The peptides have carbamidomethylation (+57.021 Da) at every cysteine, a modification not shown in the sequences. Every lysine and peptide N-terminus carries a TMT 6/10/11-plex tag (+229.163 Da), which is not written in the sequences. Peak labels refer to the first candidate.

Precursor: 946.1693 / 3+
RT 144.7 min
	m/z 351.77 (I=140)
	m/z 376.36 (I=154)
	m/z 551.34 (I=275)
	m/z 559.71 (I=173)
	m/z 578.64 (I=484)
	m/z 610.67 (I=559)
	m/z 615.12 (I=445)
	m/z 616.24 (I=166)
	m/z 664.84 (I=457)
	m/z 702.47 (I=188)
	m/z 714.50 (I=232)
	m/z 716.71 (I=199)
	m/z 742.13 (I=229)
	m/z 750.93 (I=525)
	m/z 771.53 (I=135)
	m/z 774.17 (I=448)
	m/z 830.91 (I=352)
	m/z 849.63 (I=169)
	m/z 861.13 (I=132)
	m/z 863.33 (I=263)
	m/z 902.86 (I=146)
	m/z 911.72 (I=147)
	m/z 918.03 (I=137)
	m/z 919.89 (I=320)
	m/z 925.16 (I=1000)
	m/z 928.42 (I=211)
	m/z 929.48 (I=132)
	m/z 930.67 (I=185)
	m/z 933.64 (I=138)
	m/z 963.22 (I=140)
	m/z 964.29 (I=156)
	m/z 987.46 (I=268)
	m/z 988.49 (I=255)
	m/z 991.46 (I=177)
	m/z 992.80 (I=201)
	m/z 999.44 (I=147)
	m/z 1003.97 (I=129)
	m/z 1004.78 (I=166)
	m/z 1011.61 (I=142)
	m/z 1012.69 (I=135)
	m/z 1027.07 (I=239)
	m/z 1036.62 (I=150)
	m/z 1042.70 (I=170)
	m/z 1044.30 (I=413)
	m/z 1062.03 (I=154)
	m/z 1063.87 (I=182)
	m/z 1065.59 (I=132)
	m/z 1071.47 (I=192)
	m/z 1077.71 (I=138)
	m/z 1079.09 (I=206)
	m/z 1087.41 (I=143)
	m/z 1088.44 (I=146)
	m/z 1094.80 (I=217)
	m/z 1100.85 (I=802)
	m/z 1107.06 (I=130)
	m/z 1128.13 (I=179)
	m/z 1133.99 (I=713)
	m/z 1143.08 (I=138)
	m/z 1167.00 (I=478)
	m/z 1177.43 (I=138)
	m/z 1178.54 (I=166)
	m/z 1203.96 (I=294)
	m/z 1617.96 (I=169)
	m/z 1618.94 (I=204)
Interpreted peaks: 376.36 = y1, 863.33 = y6, 991.46 = y7, 1617.96 = y12, 702.47 = b2, 351.77 = b2²⁺, 610.67 = b7²⁺, 716.71 = b9²⁺, 774.17 = b10²⁺, 830.91 = b11²⁺, 987.46 = b13²⁺, 1044.30 = b14²⁺, 771.53 = a3, 1087.41 = b15²⁺ or b6-NH3, 1618.94 = y12 isotope
Shortlist:
* KDPTGM(+15.99)DPDDIWQLSSSLK	99%
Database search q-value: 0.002
Observed mass: 2835.486 Da
Order taken from the database: K1-D2, P3-D7, P8-D9, S15-L18

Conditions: The sample is from Homo sapiens. Experimental condition: run type: fraction series; material: hiPSC-derived pancreatic endocrine cells and adult pancreatic islets (mixed in TMT pool); extract: basic pH reversed-phase peptide fraction. Proteolytic enzyme: trypsin. Fragmentation was carried out by CID, with Orbitrap Fusion as the instrument. Expect fragment mass errors of up to 0.5 m/z.